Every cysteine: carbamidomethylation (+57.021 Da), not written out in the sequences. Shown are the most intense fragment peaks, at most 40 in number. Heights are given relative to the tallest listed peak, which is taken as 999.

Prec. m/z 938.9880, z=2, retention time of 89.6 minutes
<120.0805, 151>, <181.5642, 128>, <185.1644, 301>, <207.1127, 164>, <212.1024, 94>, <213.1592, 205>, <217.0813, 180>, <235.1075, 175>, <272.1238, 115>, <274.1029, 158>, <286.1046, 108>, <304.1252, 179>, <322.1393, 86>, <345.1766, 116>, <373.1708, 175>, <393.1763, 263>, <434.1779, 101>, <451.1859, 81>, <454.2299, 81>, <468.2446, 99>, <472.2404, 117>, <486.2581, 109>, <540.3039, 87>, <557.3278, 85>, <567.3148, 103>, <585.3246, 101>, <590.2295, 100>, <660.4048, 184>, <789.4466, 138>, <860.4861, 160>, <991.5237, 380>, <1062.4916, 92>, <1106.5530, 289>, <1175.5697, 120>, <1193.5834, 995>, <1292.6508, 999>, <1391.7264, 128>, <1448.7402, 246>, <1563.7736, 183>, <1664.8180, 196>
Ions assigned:
- 660.4048: y6
- 789.4466: y7 +E
- 860.4861: y8 +A
- 991.5237: y9 +M
- 1106.5530: y10 +D
- 1193.5834: y11 +S
- 1292.6508: y12 +V
- 1391.7264: y13 +V
- 1448.7402: y14 +G
- 1563.7736: y15 +D
- 1664.8180: y16 +T
- 213.1592: b2 +VL
- 486.2581: b5 +TDG
- 585.3246: b6 +V
- 1175.5697: y11-H2O
- 468.2446: b5-H2O
- 567.3148: b6-H2O
- 185.1644: a2
- 557.3278: a6
- 217.0813: internal-TD
- 272.1238: internal-DGV
- 274.1029: internal-TDG
- 373.1708: internal-TDGV
Peptide call: VLTDGVVSDMAETRTAIV (prob. 99%)
PTMs: none
Molecular formula: C79H137N21O29S
Calculated monoisotopic mass: 1875.9612 Da
Intensity explained: 73%
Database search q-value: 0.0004
Source protein: Copine-6 (CPNE6, O95741)
Protein positions: 440-457
Species: Homo sapiens
Specificity: one end was not made by the enzyme
Residues whose order the peaks leave open: V1-L2, T13-V18

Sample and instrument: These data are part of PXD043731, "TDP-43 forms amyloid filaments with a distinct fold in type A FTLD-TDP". The biological material was derived from Homo sapiens. Digest: chymotrypsin. The fragmentation method was HCD, and the measurements were made on Orbitrap Eclipse.